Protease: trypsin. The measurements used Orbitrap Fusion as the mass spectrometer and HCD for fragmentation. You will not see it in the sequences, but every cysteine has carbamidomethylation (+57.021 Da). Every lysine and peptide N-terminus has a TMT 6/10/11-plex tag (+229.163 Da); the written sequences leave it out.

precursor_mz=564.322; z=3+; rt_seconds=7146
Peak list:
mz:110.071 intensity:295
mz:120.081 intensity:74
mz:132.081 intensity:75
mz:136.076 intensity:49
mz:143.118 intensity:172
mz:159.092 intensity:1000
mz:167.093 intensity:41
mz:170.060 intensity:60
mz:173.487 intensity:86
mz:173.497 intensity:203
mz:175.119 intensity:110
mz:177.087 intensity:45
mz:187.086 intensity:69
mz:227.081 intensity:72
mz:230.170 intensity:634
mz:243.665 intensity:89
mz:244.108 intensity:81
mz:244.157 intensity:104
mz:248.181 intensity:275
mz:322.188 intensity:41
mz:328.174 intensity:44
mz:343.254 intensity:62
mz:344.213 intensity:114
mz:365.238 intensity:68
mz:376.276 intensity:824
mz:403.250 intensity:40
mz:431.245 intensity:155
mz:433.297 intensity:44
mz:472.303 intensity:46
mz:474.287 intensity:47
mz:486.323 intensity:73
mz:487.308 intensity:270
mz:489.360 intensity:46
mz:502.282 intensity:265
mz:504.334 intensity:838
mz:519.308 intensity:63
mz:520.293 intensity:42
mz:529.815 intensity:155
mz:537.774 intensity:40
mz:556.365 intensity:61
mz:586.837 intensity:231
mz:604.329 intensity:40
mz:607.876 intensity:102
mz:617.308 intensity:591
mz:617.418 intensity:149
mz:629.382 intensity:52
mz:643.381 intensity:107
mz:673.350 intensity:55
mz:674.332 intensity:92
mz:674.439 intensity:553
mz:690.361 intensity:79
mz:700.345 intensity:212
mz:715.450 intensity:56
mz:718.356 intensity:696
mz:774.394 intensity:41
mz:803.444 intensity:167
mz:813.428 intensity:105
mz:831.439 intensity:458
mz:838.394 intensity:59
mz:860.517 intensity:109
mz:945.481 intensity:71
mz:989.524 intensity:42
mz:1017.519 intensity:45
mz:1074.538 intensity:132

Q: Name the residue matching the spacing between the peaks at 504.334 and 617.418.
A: A residue mass of 113.084, that of leucine or isoleucine (L/I), matches the observed gap of 113.084.

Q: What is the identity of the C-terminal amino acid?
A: The residue is lysine (K).

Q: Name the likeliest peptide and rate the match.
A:
#1 NSADTLWGIQK (confidence 0.99)

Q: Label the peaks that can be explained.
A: 159.092 is immonium W | 230.170 is intact tag | 244.108 is int. WG | 244.157 is y2-NH3 2+ | 344.213 is b1 | 376.276 is y1 | 403.250 is a2 | 431.245 is b2 | 474.287 is a3 | 486.323 is y2-H2O | 487.308 is y6 2+ | 502.282 is b3 | 504.334 is y2 | 617.308 is b4 | 617.418 is y3 | 674.439 is y4 | 690.361 is a5 | 700.345 is b5-H2O | 718.356 is b5 | 803.444 is a6 | 813.428 is b6-H2O | 831.439 is b6 | 860.517 is y5 | 989.524 is a7 | 1017.519 is b7 | 1074.538 is b8

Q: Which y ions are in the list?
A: y1, y2, y3, y4, y5 and y6.

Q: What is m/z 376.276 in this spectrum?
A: The ion y1 accounts for m/z 376.276: the last residue (K), charge 1+.

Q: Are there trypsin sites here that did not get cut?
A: Missed cleavages: none.